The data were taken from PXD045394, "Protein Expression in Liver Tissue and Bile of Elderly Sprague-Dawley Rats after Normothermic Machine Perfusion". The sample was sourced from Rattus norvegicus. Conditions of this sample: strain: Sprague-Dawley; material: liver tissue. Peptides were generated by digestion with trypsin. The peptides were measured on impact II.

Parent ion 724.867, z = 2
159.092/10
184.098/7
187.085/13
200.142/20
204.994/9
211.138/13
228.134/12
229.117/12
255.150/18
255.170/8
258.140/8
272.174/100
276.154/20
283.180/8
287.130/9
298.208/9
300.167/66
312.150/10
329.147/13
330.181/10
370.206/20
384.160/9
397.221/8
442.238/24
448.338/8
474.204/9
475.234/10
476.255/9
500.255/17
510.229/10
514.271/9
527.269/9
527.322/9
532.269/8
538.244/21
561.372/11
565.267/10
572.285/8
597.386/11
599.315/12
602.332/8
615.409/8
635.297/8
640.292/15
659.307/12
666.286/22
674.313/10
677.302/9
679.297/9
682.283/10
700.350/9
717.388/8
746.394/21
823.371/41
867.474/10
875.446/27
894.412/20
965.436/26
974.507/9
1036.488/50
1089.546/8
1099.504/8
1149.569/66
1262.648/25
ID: WLLAAAGVEFDEK
Confidence: 90%
PTMs: none
Elemental formula: C68H101N15O20
Theoretical neutral mass: 1447.7347 Da
Backbone bonds with an ion: 8 of 12
Observed mass: 1447.719 Da
Labelled peaks:
  159.09 W immonium
  229.12 internal-VE
  258.14 y2-H2O+
  272.17 a2+
  276.15 y2+
  298.21 internal-LLA
  300.17 b2+
  510.23 y10-NH3++
  538.24 y4+
  823.37 y7+
  894.41 y8+
  965.44 y9+
  1036.49 y10+
  1149.57 y11+
  1262.65 y12+